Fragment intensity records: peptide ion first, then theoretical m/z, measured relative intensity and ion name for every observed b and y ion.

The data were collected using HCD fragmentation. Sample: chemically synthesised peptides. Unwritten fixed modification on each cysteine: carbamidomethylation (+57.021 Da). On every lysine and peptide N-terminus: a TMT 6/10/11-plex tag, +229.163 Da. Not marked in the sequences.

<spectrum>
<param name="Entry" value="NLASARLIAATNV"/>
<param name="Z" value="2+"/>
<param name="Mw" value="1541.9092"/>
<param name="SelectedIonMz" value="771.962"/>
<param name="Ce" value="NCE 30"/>
<mass>232.1292 333.1768 344.2131 421.7559 457.2972 475.2511 478.2979 528.3343 534.8400 570.3585 605.8771 615.3663 656.4009 701.4192 713.4224 1015.5895 1068.6727 1086.6266 1139.7098 1199.7107 1210.7469 1311.7946</mass>
<y>233 133 400 100 300 33 100 233 233 200 367 133 500 67 1000 167 100 300 67 200 167 67</y>
<annotation>"y2" "y3" "b1" "b6++" "b2" "y5" "b7++" "b3" "b8++" "b9++" "b10++" "b4" "b11++" "y7" "b12++" "y10" "b8" "y11" "b9" "y12" "b10" "b11"</annotation>
</spectrum>

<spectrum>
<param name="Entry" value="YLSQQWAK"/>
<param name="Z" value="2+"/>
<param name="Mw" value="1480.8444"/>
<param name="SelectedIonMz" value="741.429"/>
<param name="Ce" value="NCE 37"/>
<mass>376.2757 393.2336 447.3128 506.3176 593.3496 633.3922 721.4082 761.4507 849.4668 889.5093 976.5413 1035.5461 1089.6254 1106.5833</mass>
<y>700 1000 590 500 330 520 340 260 610 140 440 230 300 170</y>
<annotation>"y1" "b1" "y2" "b2" "b3" "y3" "b4" "y4" "b5" "y5" "y6" "b6" "y7" "b7"</annotation>
</spectrum>

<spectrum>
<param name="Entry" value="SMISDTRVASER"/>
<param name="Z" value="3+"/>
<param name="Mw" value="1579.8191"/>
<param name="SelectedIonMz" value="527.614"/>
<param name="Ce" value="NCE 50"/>
<mass>175.1190 304.1616 317.2022 359.2037 391.1936 409.7276 448.2427 462.2307 510.7709 561.2991 648.3588 763.3857 864.4334</mass>
<y>1000 60 590 80 140 370 610 410 50 490 90 200 30</y>
<annotation>"y1" "y2" "b1" "y6++" "y3" "y7++" "b2" "y4" "b7++" "y5" "b4" "b5" "b6"</annotation>
</spectrum>

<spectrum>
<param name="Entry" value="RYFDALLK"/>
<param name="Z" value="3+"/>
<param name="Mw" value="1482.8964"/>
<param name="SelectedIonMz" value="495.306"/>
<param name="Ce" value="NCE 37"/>
<mass>193.6393 245.1835 275.1710 348.7052 376.2757 386.2713 406.2186 441.7372 489.3598 498.2792 554.8213 602.4438 673.4810 696.4031 788.5079 811.4300 882.4671 935.5764 995.5512 1108.6353</mass>
<y>50 10 20 30 420 30 1000 140 520 140 50 110 260 10 30 100 70 10 60 20</y>
<annotation>"b1++" "y2++" "b2++" "b3++" "y1" "b1" "b4++" "b5++" "y2" "b6++" "b7++" "y3" "y4" "b3" "y5" "b4" "b5" "y6" "b6" "b7"</annotation>
</spectrum>

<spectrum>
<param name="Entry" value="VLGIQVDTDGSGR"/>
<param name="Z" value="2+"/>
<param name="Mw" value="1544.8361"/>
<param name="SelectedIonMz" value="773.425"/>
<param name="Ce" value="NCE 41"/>
<mass>175.1190 232.1404 319.1725 329.2386 376.1939 442.3227 491.2209 499.3441 592.2686 612.4282 707.2955 740.4868 806.3639 839.5552 934.4225 954.5822 1047.5065 1104.5280 1170.6567 1217.6121</mass>
<y>170 40 30 450 1000 180 50 410 390 190 50 190 30 30 40 60 20 80 20 90</y>
<annotation>"y1" "y2" "y3" "b1" "y4" "b2" "y5" "b3" "y6" "b4" "y7" "b5" "y8" "b6" "y9" "b7" "y10" "y11" "b9" "y12"</annotation>
</spectrum>

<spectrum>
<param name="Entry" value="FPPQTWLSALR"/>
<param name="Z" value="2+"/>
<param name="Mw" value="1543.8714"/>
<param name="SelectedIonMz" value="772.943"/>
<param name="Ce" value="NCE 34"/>
<mass>175.1190 288.2030 359.2401 377.2386 446.2722 474.2914 536.3009 559.3562 584.8273 699.4027 745.4355 800.4504 846.4832 974.5418 986.5297 1071.5946 1099.6138 1168.6473 1186.6458 1257.6830 1370.7670</mass>
<y>130 10 20 570 40 50 80 40 390 40 70 80 100 50 40 210 20 1000 20 30 40</y>
<annotation>"y1" "y2" "y3" "b1" "y4" "b2" "y9++" "y5" "y10++" "b4" "y6" "b5" "y7" "y8" "b6" "y9" "b7" "y10" "b8" "b9" "b10"</annotation>
</spectrum>

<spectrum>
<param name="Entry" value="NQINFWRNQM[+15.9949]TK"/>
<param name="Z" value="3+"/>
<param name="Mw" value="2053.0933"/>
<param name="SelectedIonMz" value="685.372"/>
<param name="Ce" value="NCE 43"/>
<mass>344.2131 376.2757 472.2717 477.3234 585.3558 594.8274 651.8489 699.3987 715.8782 846.4671 1032.5464 1678.8322</mass>
<y>460 1000 720 350 310 150 110 550 20 270 50 40</y>
<annotation>"b1" "y1" "b2" "y2" "b3" "b7++" "b8++" "b4" "b9++" "b5" "b6" "b11"</annotation>
</spectrum>

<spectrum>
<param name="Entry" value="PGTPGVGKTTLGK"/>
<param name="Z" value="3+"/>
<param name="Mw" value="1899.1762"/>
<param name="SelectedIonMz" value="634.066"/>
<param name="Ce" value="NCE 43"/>
<mass>327.2230 376.2757 384.2444 433.2972 485.2921 546.3813 553.3709 576.8607 581.8817 627.3845 631.4158 639.3663 647.4290 659.9266 677.9084 708.4529 734.4504 738.4348 748.4766 758.9768 762.9611 787.4875 795.4562 1162.7560 1415.8987</mass>
<y>30 770 790 1000 1000 420 60 110 200 90 90 260 370 120 100 870 40 120 380 50 40 80 90 150 70</y>
<annotation>"b1" "y1" "b2" "y2" "b3" "y3" "y6++" "b8++" "y7++" "b9++" "y8++" "b5" "y4" "y9++" "b10++" "y10++" "b11++" "b6" "y5" "y11++" "b12++" "y12++" "b7" "y7" "y10"</annotation>
</spectrum>

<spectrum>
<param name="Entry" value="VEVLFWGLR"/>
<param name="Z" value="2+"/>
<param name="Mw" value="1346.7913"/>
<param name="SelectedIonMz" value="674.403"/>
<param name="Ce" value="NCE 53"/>
<mass>175.1190 288.2030 329.2386 345.2245 458.2812 531.3038 557.3496 670.4337 678.3722 791.4563 817.5021 890.5247</mass>
<y>490 40 290 50 1000 50 520 210 30 10 30 20</y>
<annotation>"y1" "y2" "b1" "y3" "b2" "y4" "b3" "b4" "y5" "y6" "b5" "y7"</annotation>
</spectrum>

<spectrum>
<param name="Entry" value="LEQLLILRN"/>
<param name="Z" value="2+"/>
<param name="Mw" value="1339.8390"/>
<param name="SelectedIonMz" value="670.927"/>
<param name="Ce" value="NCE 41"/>
<mass>133.0608 289.1619 343.2543 402.2459 472.2969 515.3300 600.3555 604.9000 628.4141 713.4395 741.4981 826.5236 869.5567 939.6076 998.5993 1052.6917</mass>
<y>30 40 190 40 270 40 730 130 60 1000 60 960 170 310 200 130</y>
<annotation>"y1" "y2" "b1" "y3" "b2" "y4" "b3" "b8++" "y5" "b4" "y6" "b5" "y7" "b6" "y8" "b7"</annotation>
</spectrum>

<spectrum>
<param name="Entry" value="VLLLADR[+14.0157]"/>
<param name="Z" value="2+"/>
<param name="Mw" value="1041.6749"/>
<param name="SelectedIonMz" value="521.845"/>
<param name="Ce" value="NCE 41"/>
<mass>189.1346 304.1616 329.2386 375.1987 442.3227 488.2827 555.4067 601.3668 668.4908 714.4509 739.5280 854.5549</mass>
<y>1000 40 360 40 370 60 430 100 200 200 70 120</y>
<annotation>"y1" "y2" "b1" "y3" "b2" "y4" "b3" "y5" "b4" "y6" "b5" "b6"</annotation>
</spectrum>

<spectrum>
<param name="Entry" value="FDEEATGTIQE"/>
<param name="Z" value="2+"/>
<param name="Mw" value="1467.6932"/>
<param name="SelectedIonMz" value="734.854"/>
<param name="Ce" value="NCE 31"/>
<mass>148.0604 276.1190 389.2031 492.2656 621.3082 648.3199 750.3508 821.3879 922.4355 979.4570 1080.5046 1193.5887</mass>
<y>113 984 145 161 161 48 564 1000 468 387 936 306</y>
<annotation>"y1" "y2" "y3" "b2" "b3" "y6" "b4" "b5" "b6" "b7" "b8" "b9"</annotation>
</spectrum>

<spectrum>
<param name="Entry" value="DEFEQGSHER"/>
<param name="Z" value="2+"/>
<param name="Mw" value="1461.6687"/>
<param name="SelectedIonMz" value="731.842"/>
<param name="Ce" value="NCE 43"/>
<mass>175.1190 304.1616 345.1971 474.2397 528.2525 585.2739 621.3082 713.3325 750.3508 842.3751 878.4093 935.4308 989.4435 1022.4628 1118.4861</mass>
<y>1000 130 570 440 120 110 340 350 460 120 180 250 220 170 290</y>
<annotation>"y1" "y2" "b1" "b2" "y4" "y5" "b3" "y6" "b4" "y7" "b5" "b6" "y8" "b7" "y9"</annotation>
</spectrum>

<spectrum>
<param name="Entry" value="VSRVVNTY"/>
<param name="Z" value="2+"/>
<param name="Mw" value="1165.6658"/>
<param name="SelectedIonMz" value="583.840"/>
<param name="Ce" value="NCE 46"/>
<mass>182.0812 283.1288 329.2386 336.2237 385.7579 416.2707 442.7794 572.3718 671.4402 751.4097 770.5086 838.4418 884.5515</mass>
<y>560 280 1000 80 120 480 160 200 40 40 80 200 80</y>
<annotation>"y1" "y2" "b1" "b4++" "b5++" "b2" "b6++" "b3" "b4" "y6" "b5" "y7" "b6"</annotation>
</spectrum>